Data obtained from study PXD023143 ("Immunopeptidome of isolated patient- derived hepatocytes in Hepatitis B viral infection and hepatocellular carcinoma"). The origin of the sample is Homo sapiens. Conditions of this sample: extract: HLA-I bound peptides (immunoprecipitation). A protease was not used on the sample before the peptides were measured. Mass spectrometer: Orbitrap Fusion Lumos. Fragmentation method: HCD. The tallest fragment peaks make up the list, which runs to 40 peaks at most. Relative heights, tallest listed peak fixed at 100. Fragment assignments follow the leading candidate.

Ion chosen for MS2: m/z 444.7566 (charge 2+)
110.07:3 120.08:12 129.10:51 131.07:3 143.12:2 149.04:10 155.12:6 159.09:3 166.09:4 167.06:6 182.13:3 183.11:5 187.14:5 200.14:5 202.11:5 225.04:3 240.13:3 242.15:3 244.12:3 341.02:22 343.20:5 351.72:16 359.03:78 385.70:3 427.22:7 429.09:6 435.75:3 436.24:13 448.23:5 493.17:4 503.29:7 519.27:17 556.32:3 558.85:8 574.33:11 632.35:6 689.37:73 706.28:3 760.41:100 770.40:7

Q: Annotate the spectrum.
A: immonium W at 159.09; b2-H2O at 182.13; b2-NH3 at 183.11; b2 at 200.14; b3-NH3 at 240.13; internal AGL at 242.15; precursor-H2O++ at 435.75; precursor-NH3++ at 436.24; y3 at 448.23; y4 at 519.27; y5 at 632.35; y6 at 689.37; y7 at 760.41

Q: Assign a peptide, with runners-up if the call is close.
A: KAGLASRW
Est. probability: 0.99
Could also be: none in contention

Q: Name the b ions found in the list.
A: b2.

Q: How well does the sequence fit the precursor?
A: theoretical_mz=444.7561; error=+1.0 ppm.

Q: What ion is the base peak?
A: The signal at m/z 760.41 is annotated y7: the last 7 residues (AGLASRW), charge 1+.